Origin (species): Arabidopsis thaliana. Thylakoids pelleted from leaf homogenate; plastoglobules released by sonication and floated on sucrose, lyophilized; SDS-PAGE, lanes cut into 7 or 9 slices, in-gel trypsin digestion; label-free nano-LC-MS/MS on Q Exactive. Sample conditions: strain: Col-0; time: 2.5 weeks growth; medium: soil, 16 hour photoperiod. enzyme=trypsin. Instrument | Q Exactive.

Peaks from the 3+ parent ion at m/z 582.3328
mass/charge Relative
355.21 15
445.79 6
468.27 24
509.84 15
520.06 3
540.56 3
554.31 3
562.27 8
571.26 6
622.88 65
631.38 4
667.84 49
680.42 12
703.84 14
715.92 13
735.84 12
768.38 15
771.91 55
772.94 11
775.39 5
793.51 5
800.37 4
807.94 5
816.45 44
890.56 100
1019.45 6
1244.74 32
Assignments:
mz,ion
468.27,y4
680.42,y6 +VI
793.51,y7 +L
890.56,y8 +P
445.79,y8 2+
509.84,y9 2+ +K
1244.74,y11 +PE
622.88,y11 2+
715.92,y13 2+ +GE
772.94,y14 2+ +N
816.45,y15 2+ +S
807.94,y15-NH3 2+
Suggested sequence: LSNGEPEKPLVIHVGR (prob. 99%)
Modified residues: none | Formula: C77H129N23O23 | Calculated mass: 1743.9632 Da | Share of listed intensity explained: 62% | Cleavages seen: 9 of 15 | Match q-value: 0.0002 | Neutral mass: 1743.977 Da | Order not shown by the fragments: G4-E5, P6-E7, V11-I12, H13-R16